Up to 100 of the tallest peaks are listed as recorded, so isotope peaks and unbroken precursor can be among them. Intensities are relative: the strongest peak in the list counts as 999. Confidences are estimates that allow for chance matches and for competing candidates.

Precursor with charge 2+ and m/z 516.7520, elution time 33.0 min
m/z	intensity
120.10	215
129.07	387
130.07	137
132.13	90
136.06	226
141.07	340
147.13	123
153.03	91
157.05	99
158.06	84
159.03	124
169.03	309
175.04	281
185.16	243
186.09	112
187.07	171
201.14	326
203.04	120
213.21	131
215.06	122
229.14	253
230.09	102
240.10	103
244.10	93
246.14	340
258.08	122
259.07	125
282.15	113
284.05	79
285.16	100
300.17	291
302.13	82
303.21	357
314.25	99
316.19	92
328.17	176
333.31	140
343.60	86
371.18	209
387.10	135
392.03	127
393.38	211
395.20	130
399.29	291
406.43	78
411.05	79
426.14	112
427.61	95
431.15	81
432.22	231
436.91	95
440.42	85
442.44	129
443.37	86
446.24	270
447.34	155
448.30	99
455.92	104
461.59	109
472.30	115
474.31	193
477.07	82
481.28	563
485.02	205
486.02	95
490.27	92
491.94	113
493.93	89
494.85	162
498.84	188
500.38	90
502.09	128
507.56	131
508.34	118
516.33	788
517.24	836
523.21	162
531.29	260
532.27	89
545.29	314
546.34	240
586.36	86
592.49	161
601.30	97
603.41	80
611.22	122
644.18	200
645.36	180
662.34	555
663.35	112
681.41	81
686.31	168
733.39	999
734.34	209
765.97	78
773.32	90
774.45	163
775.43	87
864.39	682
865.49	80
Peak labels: 141.07: a(2) | 169.03: b(2) | 175.04: y(1) | 282.15: b(3)-H2O | 285.16: y(2)-H2O | 300.17: b(3) | 303.21: y(2) | 371.18: b(4) | 432.22: y(3) | 481.28: y(8)++ | 531.29: y(4) | 532.27: y(4) M+1 | 601.30: b(6) | 662.34: y(5) | 663.35: y(5) M+1 | 733.39: y(6) | 734.34: y(6) M+1 | 864.39: y(7) | 865.49: y(7) M+1
Best candidate: APMAMVEQR
Conf.: 0.99
Chemical formula: C42H73N13O13S2 | Error: +0.2 ppm | Intensity explained: 31% | Backbone bonds with an ion: 8 of 8 | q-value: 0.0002 | Protein match: histidine kinase (N4G62_04060, A0ABU5LNB4) | Position in protein: 115-123 | Stretches of unproven order: none

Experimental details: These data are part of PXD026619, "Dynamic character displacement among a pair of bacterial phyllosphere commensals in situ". The study's record names Rhizobium sp. Leaf68 and Sphingomonas sp. Leaf257. Proteolysis: trypsin. Note that the data were acquired on Orbitrap Fusion with HCD fragmentation. Fragment tolerance: 0.5 m/z.